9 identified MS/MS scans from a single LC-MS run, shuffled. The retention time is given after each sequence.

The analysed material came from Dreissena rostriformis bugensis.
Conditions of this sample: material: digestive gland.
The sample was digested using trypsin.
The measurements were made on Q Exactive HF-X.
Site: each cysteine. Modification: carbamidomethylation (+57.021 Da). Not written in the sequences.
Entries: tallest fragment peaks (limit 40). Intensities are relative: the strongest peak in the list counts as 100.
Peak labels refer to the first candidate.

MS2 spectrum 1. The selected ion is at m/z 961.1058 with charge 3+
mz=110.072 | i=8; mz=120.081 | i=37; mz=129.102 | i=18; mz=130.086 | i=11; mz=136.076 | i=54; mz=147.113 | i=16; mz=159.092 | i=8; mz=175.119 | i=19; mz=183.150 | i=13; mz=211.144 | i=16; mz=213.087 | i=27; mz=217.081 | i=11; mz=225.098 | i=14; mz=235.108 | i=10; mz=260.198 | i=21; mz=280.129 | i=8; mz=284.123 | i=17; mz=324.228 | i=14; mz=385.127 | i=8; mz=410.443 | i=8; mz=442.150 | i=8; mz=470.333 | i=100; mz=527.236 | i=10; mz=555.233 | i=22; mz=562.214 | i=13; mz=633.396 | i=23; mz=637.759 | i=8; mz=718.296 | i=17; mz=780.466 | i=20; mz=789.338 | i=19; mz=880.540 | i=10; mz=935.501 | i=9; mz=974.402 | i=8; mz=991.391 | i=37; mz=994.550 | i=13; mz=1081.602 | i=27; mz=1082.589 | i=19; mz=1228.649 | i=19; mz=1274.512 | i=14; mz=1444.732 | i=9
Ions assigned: 110.072 [imm. H]; 120.081 [imm. F]; 129.102 [y1-H2O]; 130.086 [y1-NH3]; 136.076 [imm. Y]; 147.113 [y1]; 183.150 [int PI-CO]; 211.144 [int PI]; 213.087 [int DP]; 217.081 [int DT]; 225.098 [b2]; 235.108 [int YA]; 260.198 [y2]; 284.123 [int PDA]; 324.228 [int PIL]; 385.127 [b3]; 442.150 [b4]; 470.333 [y4]; 527.236 [a5]; 555.233 [b5]; 562.214 [int PDAYD]; 633.396 [y5]; 637.759 [b12++]; 718.296 [b6]; 780.466 [y6]; 789.338 [b7]; 991.391 [b9]; 994.550 [y8]; 1081.602 [y9]; 1228.649 [y10]; 1274.512 [b12]; 1444.732 [y12]
Candidates:
1) SHCGIYASDPDAYDTFSDVFYPILK, 0.99
RT: 152.9 min

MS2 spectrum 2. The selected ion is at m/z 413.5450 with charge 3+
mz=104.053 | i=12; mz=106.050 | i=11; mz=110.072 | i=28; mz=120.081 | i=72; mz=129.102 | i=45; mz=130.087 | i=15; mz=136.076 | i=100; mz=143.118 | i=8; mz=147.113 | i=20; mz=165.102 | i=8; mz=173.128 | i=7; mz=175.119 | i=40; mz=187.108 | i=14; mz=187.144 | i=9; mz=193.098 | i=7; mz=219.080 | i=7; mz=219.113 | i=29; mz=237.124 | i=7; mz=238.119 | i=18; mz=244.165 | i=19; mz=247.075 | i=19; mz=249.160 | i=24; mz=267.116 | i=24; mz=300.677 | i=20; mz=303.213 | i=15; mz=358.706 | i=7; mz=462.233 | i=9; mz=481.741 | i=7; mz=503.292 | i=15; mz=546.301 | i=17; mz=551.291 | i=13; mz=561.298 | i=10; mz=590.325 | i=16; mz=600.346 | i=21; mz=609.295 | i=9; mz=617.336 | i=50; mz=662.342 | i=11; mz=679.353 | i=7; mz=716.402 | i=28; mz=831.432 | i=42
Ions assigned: 104.053 [imm. M]; 136.076 [imm. Y]; 175.119 [y1]; 219.080 [int MD-CO]; 247.075 [int MD]; 249.160 [a2]; 303.213 [y2]; 358.706 [y6++]; 481.741 [y8++]; 546.301 [y4]; 617.336 [y5]; 716.402 [y6]; 831.432 [y7]
Candidates:
1) LYMDVANEKR, 0.99
RT: 48.3 min

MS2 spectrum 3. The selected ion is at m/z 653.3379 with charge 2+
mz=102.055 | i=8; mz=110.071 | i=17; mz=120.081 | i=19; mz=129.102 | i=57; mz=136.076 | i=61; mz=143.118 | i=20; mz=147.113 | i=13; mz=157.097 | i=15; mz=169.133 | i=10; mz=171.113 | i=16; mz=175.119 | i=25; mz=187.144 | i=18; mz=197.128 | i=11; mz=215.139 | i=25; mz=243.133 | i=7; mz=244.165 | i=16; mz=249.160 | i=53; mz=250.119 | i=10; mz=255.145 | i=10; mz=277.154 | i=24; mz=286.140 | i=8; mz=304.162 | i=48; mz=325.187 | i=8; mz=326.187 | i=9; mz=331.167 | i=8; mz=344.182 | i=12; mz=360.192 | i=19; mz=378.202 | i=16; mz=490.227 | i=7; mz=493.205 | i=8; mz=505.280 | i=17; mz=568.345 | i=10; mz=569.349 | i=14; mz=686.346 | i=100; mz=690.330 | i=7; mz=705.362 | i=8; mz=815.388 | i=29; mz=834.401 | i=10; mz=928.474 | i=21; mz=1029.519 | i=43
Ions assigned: 102.055 [imm. E]; 136.076 [imm. Y]; 143.118 [int VA-CO]; 169.133 [int PV-CO]; 171.113 [int VA]; 175.119 [y1]; 187.144 [int LT-CO]; 197.128 [int PV]; 215.139 [int LT]; 243.133 [int LE]; 249.160 [a2]; 277.154 [b2]; 286.140 [int VAD]; 304.162 [y2]; 344.182 [int TLE]; 360.192 [b3-H2O]; 378.202 [b3]; 490.227 [y4]; 686.346 [y6]; 815.388 [y7]; 928.474 [y8]; 1029.519 [y9]
Candidates:
1) YLTLEPVADER, 0.99
RT: 84.9 min

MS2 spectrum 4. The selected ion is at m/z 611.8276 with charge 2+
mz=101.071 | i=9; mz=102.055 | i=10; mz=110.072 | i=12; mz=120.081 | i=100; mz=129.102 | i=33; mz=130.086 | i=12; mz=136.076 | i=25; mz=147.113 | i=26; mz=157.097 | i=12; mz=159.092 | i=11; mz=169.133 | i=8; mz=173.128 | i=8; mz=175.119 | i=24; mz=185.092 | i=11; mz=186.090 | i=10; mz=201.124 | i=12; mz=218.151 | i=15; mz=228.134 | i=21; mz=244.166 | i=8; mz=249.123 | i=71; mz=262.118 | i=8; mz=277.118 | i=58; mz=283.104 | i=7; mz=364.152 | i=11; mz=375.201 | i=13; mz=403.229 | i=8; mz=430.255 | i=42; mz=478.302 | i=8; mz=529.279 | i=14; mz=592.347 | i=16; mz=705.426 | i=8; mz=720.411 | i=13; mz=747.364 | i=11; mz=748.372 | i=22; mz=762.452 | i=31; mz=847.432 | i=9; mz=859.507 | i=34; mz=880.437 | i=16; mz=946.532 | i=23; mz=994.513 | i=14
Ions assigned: 102.055 [imm. E]; 120.081 [imm. F]; 129.102 [y1-H2O]; 130.086 [y1-NH3]; 147.113 [y1]; 157.097 [int SP-CO]; 185.092 [int SP]; 201.124 [y2-NH3]; 218.151 [y2]; 228.134 [int IN]; 249.123 [a2]; 262.118 [int NF]; 277.118 [b2]; 364.152 [b3]; 375.201 [int INF]; 430.255 [y8++]; 478.302 [y4]; 529.279 [y10-H2O++]; 592.347 [y5]; 705.426 [y6]; 762.452 [y7]; 859.507 [y8]; 946.532 [y9]
Candidates:
1) FESPGINFIAK, 0.99
RT: 98.5 min

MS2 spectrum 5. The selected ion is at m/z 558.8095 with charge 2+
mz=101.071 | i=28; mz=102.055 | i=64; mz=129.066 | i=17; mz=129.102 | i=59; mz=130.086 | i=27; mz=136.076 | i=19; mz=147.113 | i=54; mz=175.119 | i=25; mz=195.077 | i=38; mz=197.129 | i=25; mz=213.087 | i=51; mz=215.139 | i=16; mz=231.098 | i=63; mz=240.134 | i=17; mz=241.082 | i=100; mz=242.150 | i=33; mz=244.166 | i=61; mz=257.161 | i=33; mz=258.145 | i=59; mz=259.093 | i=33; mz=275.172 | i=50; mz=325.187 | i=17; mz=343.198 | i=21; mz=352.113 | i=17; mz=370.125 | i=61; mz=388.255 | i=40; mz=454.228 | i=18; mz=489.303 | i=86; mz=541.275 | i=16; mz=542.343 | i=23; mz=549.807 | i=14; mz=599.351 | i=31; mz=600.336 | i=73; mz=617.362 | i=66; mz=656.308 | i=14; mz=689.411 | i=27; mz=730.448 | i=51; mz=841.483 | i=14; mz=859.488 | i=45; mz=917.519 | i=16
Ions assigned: 101.071 [a1]; 129.102 [y1-H2O]; 130.086 [y1-NH3]; 147.113 [y1]; 244.166 [y2]; 542.343 [y5]; 549.807 [precursor-H2O++]; 689.411 [y6]; 917.519 [y8]
Candidates:
1) QADLFAARPK, 0.95
RT: 52.1 min

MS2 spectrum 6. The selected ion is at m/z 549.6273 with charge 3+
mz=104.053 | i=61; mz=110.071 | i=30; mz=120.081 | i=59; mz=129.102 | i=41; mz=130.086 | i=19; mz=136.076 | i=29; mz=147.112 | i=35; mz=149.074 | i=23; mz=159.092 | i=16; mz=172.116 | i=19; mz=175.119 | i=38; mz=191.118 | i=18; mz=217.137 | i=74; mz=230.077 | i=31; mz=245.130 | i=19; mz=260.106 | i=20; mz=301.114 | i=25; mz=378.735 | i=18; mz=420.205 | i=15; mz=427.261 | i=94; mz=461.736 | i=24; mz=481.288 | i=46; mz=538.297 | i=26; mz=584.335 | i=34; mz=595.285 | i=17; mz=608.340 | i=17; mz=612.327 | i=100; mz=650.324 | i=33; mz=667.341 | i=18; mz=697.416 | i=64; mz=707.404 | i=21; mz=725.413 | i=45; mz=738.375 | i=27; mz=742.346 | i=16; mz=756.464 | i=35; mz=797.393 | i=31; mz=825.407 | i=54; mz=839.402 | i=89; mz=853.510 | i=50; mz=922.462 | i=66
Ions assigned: 104.053 [imm. M]; 136.076 [imm. Y]; 175.119 [y1]; 461.736 [y8++]; 481.288 [b4]; 538.297 [y4]; 584.335 [a5]; 612.327 [b5]; 667.341 [y5]; 697.416 [a6]; 707.404 [b6-H2O]; 725.413 [b6]; 738.375 [y6]; 825.407 [y7]; 922.462 [y8]
Candidates:
1) RPNLMIPSAETYVR, 0.99
RT: 83.0 min

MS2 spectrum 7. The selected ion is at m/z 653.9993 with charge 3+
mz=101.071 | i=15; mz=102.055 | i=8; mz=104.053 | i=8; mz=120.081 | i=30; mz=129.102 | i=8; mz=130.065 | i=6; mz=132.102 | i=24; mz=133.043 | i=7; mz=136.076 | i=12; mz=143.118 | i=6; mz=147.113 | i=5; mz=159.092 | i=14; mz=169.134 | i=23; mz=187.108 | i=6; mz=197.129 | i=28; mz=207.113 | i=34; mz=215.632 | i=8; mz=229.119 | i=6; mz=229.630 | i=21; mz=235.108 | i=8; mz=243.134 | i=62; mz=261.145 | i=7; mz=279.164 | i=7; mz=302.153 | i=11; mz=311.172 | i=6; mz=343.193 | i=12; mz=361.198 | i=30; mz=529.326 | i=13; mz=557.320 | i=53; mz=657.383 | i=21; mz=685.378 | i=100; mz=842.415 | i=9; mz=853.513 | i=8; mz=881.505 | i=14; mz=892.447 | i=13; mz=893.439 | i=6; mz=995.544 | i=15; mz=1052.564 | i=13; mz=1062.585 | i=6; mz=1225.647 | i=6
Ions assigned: 101.071 [imm. Q]; 102.055 [imm. E]; 120.081 [imm. F]; 132.102 [y1]; 133.043 [imm. C(cam)]; 169.134 [int PV-CO]; 187.108 [int SV]; 197.129 [int PV]; 229.119 [int VE]; 229.630 [b4++]; 243.134 [y2-H2O]; 261.145 [y2]; 279.164 [b5++]; 302.153 [int GFP]; 311.172 [int PVN]; 343.193 [b6++]; 361.198 [b3]; 529.326 [a5]; 557.320 [b5]; 657.383 [a6]; 685.378 [b6]; 881.505 [b8]; 995.544 [b9]; 1052.564 [b10]
Candidates:
1) RGFPVQPVNGPGFCSVEL, 0.99
RT: 120.5 min

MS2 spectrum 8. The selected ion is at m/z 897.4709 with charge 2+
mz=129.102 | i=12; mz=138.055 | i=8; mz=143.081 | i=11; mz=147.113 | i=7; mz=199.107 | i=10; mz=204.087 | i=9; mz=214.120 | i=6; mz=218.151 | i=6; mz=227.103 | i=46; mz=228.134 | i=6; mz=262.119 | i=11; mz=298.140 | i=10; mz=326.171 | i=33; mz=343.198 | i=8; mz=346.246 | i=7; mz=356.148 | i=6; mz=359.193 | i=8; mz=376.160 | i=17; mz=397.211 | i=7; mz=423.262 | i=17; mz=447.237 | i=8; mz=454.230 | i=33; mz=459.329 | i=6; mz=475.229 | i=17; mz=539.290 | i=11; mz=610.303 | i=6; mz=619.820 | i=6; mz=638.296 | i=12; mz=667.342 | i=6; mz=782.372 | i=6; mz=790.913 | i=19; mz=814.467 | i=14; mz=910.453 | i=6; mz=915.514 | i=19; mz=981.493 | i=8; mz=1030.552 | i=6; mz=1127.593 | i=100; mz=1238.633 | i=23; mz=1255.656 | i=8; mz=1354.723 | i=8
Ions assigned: 129.102 [y1-H2O]; 143.081 [b2]; 147.113 [y1]; 199.107 [int TP]; 214.120 [b3]; 218.151 [y2]; 227.103 [int PE]; 228.134 [int VQ]; 298.140 [int APE]; 326.171 [int PEV]; 346.246 [y3]; 356.148 [int PEE]; 397.211 [int APEV]; 454.230 [int PEVQ]; 459.329 [y4]; 539.290 [b6]; 619.820 [y11-NH3++]; 667.342 [b7]; 790.913 [y14++]; 814.467 [y7]; 915.514 [y8]; 1030.552 [y9]; 1127.593 [y10]; 1238.633 [y11-NH3]; 1255.656 [y11]; 1354.723 [y12]
Candidates:
1) AAAPEVQPDTPEELKAK, 0.99
RT: 59.2 min

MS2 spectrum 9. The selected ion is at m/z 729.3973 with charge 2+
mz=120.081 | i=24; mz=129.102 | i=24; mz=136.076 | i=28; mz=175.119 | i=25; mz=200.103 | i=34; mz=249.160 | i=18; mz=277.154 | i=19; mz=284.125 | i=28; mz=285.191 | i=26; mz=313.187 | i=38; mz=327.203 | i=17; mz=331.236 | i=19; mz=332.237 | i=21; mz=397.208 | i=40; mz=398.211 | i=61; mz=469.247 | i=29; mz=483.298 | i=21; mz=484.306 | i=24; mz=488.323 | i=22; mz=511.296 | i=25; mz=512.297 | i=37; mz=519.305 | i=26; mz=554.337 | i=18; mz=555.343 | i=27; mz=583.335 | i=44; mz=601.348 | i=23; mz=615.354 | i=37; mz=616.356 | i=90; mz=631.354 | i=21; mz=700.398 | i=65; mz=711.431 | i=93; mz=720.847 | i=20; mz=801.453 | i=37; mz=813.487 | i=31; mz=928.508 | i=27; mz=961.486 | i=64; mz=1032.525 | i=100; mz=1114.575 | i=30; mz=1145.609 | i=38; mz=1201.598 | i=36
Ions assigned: 175.119 [y1]; 200.103 [b3]; 285.191 [a4]; 313.187 [b4]; 327.203 [int IVN]; 631.354 [y6]; 801.453 [y8]; 961.486 [y9]; 1032.525 [y10]; 1145.609 [y11]
Candidates:
1) AGALLACGIVNSGVR, 0.99
RT: 89.5 min